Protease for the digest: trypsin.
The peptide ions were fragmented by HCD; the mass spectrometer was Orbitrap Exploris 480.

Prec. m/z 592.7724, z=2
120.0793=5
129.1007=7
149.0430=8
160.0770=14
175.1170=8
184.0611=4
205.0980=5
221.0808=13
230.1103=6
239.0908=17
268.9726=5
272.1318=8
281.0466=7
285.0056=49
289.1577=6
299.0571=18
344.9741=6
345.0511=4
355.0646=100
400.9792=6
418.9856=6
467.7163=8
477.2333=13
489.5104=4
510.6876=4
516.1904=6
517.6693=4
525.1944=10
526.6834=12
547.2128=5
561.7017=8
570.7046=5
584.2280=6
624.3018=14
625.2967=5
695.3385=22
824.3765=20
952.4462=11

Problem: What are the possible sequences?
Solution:
1. MTQEAFSNTR, 0.98

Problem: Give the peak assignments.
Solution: 120.0793 = immonium F, 175.1170 = y(1), 205.0980 = a(2), 467.7163 = y(8)-H2O^2, 477.2333 = y(4), 624.3018 = y(5), 695.3385 = y(6), 824.3765 = y(7), 952.4462 = y(8)

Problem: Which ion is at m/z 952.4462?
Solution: At m/z 952.4462: y(8), corresponding to the last 8 residues (QEAFSNTR), charge 1+.